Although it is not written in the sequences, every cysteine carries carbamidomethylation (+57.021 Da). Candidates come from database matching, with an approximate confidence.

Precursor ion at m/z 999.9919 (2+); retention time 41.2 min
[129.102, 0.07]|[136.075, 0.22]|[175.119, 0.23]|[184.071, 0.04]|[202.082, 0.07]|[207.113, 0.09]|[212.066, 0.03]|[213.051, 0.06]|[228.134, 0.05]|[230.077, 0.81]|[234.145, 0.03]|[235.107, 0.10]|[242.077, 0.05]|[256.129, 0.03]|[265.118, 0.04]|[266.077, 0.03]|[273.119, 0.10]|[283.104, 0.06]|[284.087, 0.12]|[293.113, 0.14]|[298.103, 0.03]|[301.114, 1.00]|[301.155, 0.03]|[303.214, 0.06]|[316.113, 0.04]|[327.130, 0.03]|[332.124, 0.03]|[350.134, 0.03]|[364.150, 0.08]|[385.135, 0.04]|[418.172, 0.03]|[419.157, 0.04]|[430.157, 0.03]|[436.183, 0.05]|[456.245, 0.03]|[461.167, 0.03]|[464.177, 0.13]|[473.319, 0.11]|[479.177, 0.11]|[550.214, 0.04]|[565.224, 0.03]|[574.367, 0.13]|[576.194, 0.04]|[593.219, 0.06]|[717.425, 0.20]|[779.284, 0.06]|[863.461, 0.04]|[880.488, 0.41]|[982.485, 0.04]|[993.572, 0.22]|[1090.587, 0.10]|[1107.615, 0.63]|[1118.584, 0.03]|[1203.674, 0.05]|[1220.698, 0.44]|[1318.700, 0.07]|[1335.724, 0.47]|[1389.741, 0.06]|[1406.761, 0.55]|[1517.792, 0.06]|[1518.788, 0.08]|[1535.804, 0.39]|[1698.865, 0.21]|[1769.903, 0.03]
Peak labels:
  136.08 imm. Y
  175.12 y1
  202.08 a2
  207.11 int. AY-CO
  212.07 b2-H2O
  213.05 b2-NH3
  228.13 int. IN
  230.08 b2
  235.11 int. AY
  265.12 int. YE-CO
  273.12 a3
  283.10 b3-H2O
  284.09 b3-NH3
  293.11 int. YE
  298.10 int. EAD-H2O
  301.11 b3
  303.21 y2
  316.11 int. EAD
  350.13 int. DAY
  364.15 int. AYE
  436.18 a4
  456.25 int. DINL
  464.18 b4
  473.32 y4
  479.18 int. DAYE
  565.22 a5
  574.37 y5
  576.19 b5-NH3
  593.22 b5
  717.43 y6
  779.28 b7
  863.46 y7-NH3
  880.49 y7
  993.57 y8
  1090.59 y9-NH3
  1107.62 y9
  1203.67 y10-NH3
  1220.70 y10
  1318.70 y11-NH3
  1335.72 y11
  1389.74 y12-NH3
  1406.76 y12
  1517.79 y13-H2O
  1518.79 y13-NH3
  1535.80 y13
  1698.87 y14
  1769.90 y15
Interpretation: NDAYEADINLYE[Methyl]TGLKR, fairly high, 90%
Monoisotopic mass: 1997.9694 Da
Mass error: -0.1 ppm
Share of listed intensity explained: 93%
Cleavages seen: 14 of 16
Precursor neutral mass: 1997.969 Da
Order taken from the database: N1-D2, G14-L15

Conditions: Material from Prevotella intermedia ATCC 25611 = DSM 20706 was analysed. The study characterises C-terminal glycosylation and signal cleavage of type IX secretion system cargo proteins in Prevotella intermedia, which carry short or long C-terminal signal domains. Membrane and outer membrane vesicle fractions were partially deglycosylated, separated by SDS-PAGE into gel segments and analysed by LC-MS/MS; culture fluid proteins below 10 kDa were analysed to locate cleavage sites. Sample details: strain: ATCC 25611; medium: brain-heart infusion and tryptic soy broth with hemin, vitamin K and cysteine; time: 24 h growth. Proteins were proteolysed with trypsin. The experiment used Orbitrap Fusion Lumos as its mass spectrometer.